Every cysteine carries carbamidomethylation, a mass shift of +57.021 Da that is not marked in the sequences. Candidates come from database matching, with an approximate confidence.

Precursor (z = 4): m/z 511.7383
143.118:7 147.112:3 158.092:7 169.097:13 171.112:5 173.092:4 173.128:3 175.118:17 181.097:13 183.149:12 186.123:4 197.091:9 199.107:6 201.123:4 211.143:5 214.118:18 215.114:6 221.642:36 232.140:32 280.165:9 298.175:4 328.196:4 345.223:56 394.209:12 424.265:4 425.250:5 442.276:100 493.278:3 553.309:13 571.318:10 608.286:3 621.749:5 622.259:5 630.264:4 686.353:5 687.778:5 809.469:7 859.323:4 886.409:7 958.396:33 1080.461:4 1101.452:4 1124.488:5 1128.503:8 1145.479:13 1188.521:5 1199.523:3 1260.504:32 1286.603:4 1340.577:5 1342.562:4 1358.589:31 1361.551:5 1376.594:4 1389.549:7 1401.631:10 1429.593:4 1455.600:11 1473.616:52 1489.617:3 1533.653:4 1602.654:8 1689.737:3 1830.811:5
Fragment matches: [(175.118, "y1"), (232.140, "y2"), (345.223, "y3"), (442.276, "y4"), (221.642, "y4^2"), (571.318, "y5"), (1533.653, "y13"), (1830.811, "y16"), (214.118, "b2"), (958.396, "b8"), (1358.589, "b12"), (1473.616, "b13"), (1602.654, "b14"), (158.092, "y1-NH3"), (215.114, "y2-NH3"), (328.196, "y3-NH3"), (424.265, "y4-H2O"), (425.250, "y4-NH3"), (553.309, "y5-H2O"), (197.091, "b2-NH3"), (394.209, "b4-H2O"), (493.278, "b5-H2O"), (1340.577, "b12-H2O"), (1455.600, "b13-H2O"), (186.123, "a2"), (143.118, "internal LG-CO"), (171.112, "internal LG"), (173.092, "internal TA"), (173.128, "internal TV-CO"), (181.097, "internal PT-H2O"), (183.149, "internal PL-CO"), (199.107, "internal PT"), (201.123, "internal TV"), (211.143, "internal PL"), (280.165, "internal PTV-H2O"), (298.175, "internal PTV")]
Best candidate: VNPTVFFDITADDEPLGR and a calcium ion in place of two protons (+37.947 Da), position not fixed by the fragments
P(correct): 90%
Protein match: Peptidyl-prolyl cis-trans isomerase A (Ppia, P17742)
Position in protein: 2-19
Taxon: Mus musculus

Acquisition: Material from Mus musculus was analysed. Conditions of this sample: strain: NOD; material: pancreatic islets. Digestion enzyme: trypsin. The experiment used timsTOF as its mass spectrometer. The software merged each recognised isotope cluster into one peak at charge 1.